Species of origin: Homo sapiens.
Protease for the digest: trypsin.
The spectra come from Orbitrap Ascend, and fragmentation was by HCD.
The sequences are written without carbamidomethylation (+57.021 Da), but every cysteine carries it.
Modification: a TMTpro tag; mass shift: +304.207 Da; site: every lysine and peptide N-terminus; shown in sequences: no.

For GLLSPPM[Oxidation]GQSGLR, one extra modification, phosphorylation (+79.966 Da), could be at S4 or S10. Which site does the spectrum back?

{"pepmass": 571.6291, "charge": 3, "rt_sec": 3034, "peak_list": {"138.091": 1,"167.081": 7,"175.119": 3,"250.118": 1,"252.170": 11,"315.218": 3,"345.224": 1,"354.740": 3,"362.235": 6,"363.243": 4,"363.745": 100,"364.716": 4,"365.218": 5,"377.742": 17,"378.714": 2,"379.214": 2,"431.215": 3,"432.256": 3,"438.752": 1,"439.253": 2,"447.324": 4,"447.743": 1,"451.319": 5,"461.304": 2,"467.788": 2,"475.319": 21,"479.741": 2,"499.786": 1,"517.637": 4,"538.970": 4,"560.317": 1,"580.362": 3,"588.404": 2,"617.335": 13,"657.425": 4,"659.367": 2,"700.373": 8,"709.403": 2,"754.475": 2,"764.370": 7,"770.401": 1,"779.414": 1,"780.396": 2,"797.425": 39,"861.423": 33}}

Putting the modification on S4 matches y6 at 617.335, y7 at 764.370 and y8 at 861.423; putting it on S10 does not. GLLS[Phospho]PPM[Oxidation]GQSGLR, with S4 as the site.

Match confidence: firm, 99%
Marked peaks:
- 175.119: y1
- 345.224: y3
- 362.235: b1
- 431.215: y8++
- 432.256: y4
- 447.324: a2
- 447.743: y9-CH4SO++
- 475.319: b2
- 479.741: y9++
- 538.970: p-H3PO4+++
- 560.317: y5
- 588.404: b3
- 617.335: y6
- 657.425: b4-H3PO4
- 700.373: y7-CH4SO
- 754.475: b5-H3PO4
- 764.370: y7
- 797.425: y8-CH4SO
- 861.423: y8